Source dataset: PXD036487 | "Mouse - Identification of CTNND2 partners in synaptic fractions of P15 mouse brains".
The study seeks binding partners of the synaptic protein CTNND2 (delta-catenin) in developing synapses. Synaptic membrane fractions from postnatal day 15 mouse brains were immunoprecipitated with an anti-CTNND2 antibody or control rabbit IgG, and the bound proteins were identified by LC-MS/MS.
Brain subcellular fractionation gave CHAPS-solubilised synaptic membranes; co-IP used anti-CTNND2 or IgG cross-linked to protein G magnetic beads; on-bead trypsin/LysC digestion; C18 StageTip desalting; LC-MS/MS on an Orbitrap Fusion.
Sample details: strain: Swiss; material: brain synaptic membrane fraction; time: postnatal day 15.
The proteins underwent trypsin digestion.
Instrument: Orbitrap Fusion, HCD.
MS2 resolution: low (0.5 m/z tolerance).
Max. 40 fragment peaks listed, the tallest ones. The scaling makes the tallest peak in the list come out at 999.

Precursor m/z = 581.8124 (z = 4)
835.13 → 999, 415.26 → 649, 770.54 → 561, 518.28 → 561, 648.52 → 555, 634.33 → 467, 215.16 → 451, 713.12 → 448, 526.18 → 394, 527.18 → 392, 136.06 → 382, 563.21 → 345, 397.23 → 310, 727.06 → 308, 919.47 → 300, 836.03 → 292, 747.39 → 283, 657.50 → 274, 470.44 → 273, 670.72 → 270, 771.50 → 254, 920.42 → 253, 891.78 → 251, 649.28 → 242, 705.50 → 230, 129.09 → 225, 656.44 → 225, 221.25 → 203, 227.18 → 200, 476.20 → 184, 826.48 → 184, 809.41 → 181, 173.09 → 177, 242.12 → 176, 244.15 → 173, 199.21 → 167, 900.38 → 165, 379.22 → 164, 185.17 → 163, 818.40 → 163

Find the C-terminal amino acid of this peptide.
K, that is, lysine.

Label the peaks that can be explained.
835.13 -> b14 2+, 415.26 -> y4, 770.54 -> b13 2+, 648.52 -> b11 2+, 713.12 -> b12 2+, 136.06 -> b2 2+, 397.23 -> y4-H2O, 727.06 -> b19 3+, 470.44 -> b8 2+, 891.78 -> b15 2+, 129.09 -> a1 or y1-H2O, 656.44 -> y6, 826.48 -> b7, 809.41 -> b7-NH3, 242.12 -> a2, 900.38 -> y8

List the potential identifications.
  RLLGTREILNEEDEIQPNGK (very strong)

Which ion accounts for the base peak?
That's b14 2+ at m/z 835.13, in other words the first 14 residues (RLLGTREILNEEDE), charge 2+.